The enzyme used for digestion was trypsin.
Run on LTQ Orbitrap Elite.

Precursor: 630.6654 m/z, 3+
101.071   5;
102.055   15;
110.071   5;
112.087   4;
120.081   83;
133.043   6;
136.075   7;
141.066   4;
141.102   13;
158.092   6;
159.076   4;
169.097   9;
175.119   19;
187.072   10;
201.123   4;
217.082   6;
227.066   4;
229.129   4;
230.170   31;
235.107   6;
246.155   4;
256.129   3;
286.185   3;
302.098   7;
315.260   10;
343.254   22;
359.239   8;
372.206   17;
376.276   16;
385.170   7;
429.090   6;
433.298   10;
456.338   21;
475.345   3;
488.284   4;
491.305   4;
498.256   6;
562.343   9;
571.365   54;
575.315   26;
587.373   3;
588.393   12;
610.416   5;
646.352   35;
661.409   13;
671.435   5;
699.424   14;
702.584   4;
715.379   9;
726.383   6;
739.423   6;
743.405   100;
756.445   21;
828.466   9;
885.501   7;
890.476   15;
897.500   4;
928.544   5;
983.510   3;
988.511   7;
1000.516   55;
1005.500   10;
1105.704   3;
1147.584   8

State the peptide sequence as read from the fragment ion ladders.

Precursor m/z 630.6654 at 3+ works out to 1888.974 Da neutral mass.

Reading the y ions from the C-terminus, with water plus a proton (19.018) as the start:
y1 175.119: +156.101 = R
y2 246.155: +71.036 = A
y3 359.239: +113.084 = L/I
y4 488.284: +129.045 = E
y5 575.315: +87.031 = S
y6 646.352: +71.037 = A
y7 743.405: +97.053 = P
y8 890.476: +147.071 = F
y9 1005.500: +115.024 = D
Last y ion to MH+: 884.48 = residues left unassigned

b series, reading in from the N-terminus, initial value a proton (1.007):
b1 343.254: +342.247 = L/I with the terminal +229.16
b2 456.338: +113.084 = L/I
b3 571.365: +115.027 = D
b4 699.424: +128.059 = Q
b5 756.445: +57.021 = G
b7 1000.516: +244.071 = a gap that may be D + E, or M(+15.99) + P (this step gives no order)
b8 1147.584: +147.068 = F

Between the cleavages of b 756.445 and y 1005.500, by the precursor mass: 129.04 = E

It matches (tmt)-ILDQGEDFPASELAR, which is 1888.973 Da by calculation. These steps cannot tell L from I.

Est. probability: 99%
Interpreted peaks: y1 175.119, y2 246.155, y3 359.239, y4 488.284, y5 575.315, y6 646.352, y7 743.405, y7²⁺ 372.206, y8 890.476, y9 1005.500, b1 343.254, b2 456.338, b3 571.365, b4 699.424, b5 756.445, b7 1000.516, b8 1147.584, y1-NH3 158.092, y2-NH3 229.129, y7-NH3 726.383, b5-NH3 739.423, a1 315.260, AS-H2O internal 141.066, PA-CO internal 141.102, AS internal 159.076, PA internal 169.097, GE internal 187.072, SE internal 217.082, PAS internal 256.129, GED internal 302.098, PASE internal 385.170, PASEL internal 498.256, Q immonium 101.071, E immonium 102.055, R-NH3 immonium 112.087, F immonium 120.081, intact tag 230.170